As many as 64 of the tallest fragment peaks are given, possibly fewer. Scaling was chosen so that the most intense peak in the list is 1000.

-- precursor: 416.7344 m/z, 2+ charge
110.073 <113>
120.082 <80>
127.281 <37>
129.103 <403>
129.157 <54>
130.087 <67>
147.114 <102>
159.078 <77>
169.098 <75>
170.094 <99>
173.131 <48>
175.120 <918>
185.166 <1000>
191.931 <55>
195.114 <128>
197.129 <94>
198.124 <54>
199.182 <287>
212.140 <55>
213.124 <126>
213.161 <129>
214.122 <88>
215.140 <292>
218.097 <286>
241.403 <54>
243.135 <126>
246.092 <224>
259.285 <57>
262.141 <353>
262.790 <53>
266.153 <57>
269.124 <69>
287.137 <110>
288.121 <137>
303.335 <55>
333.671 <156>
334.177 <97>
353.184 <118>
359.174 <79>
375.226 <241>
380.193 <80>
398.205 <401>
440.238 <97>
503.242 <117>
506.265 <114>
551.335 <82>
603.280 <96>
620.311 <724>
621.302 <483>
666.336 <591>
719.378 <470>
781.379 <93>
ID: LVNMLDK
Match confidence: low
Next best: IVNMLDK (low)
Observed mass: 831.454 Da
Peak annotations (best match): 129.103 = y1-H2O, 130.087 = y1-NH3, 147.114 = y1, 185.166 = a2, 213.161 = b2, 262.141 = y2, 359.174 = int(NML), 375.226 = y3, 440.238 = b4-H2O, 506.265 = y4, 603.280 = y5-NH3, 620.311 = y5, 719.378 = y6

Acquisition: Taxonomy: Homo sapiens. Fragmented using HCD.